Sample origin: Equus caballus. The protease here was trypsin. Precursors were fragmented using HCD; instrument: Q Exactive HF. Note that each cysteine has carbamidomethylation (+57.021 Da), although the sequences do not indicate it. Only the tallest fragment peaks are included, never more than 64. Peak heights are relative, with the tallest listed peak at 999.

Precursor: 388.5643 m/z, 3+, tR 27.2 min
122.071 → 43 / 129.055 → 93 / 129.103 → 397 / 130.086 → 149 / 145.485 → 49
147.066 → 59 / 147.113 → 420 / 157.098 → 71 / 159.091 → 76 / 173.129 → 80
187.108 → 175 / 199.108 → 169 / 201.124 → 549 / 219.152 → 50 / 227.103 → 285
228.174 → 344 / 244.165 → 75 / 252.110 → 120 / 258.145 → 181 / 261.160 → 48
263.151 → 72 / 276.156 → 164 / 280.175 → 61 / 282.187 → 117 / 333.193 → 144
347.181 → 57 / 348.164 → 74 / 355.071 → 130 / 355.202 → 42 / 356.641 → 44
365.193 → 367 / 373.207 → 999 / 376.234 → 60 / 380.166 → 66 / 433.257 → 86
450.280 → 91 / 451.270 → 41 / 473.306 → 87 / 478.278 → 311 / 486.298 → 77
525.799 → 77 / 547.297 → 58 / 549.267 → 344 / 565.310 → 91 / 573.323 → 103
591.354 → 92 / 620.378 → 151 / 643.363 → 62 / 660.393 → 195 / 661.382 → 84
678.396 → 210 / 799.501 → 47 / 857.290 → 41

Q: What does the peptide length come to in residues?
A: 10 residues in total.

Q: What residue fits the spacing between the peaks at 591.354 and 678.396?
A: The gap is 87.042, which matches serine (S), residue mass 87.032.

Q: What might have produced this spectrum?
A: LNHLLSIPEK [99%]

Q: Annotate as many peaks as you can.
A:
129.103  y1-H2O
130.086  y1-NH3
147.113  y1
173.129  LS-CO internal
187.108  y3^2+
199.108  PE-CO internal
201.124  LS internal
227.103  PE internal
252.110  NH internal
258.145  y2-H2O
276.156  y2
347.181  b3-H2O
348.164  b3-NH3
355.202  y3-H2O
365.193  b3
373.207  y3
450.280  a4
451.270  HLLS internal
478.278  b4
486.298  y4
525.799  y9^2+
573.323  y5
591.354  b5
660.393  b6-H2O
678.396  b6
799.501  y7

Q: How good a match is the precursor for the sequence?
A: Calculated m/z 388.5643 implies an error of +0.1 ppm.

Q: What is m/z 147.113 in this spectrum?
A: That's y1 at m/z 147.113, in other words the last residue (K), charge 1+.